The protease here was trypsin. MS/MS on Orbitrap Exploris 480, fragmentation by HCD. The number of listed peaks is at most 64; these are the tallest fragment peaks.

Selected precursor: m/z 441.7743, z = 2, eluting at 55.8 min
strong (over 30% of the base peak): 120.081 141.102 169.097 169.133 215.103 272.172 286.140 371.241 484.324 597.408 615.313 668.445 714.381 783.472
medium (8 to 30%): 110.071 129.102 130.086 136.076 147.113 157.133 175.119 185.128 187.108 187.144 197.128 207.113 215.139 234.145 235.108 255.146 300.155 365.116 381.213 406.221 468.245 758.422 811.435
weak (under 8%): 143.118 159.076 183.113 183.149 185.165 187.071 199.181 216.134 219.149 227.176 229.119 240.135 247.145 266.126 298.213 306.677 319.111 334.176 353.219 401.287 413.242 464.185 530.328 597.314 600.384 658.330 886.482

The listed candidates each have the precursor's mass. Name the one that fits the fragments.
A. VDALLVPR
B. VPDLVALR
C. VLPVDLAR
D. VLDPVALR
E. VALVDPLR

The answer is A, VDALLVPR. Matching b and y ions: 9 for A, 3 for B, 2 for C, 2 for D and 2 for E.

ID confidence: near certain
Peak assignments: internal-AL-CO = 157.133, internal-DA-CO = 159.076, internal-VP-CO = 169.133, y1+ = 175.119, internal-AL = 185.128, internal-DA = 187.071, a2+ = 187.108, internal-VP = 197.128, internal-LL-CO = 199.181, b2+ = 215.103, internal-LL = 227.176, y2-NH3+ = 255.146, y2+ = 272.172, b3+ = 286.140, internal-ALL = 298.213, internal-DAL = 300.155, y3+ = 371.241, b4-H2O+ = 381.213, internal-DALL = 413.242, y4+ = 484.324, y5+ = 597.408, y6+ = 668.445, y7+ = 783.472
Likely interfering peptide: APVFSFSK [z=2] - y1+ = 147.113, b2+ = 169.097, y2+ = 234.145, y4+ = 468.245, y5+ = 615.313, y6+ = 714.381, y7+ = 811.435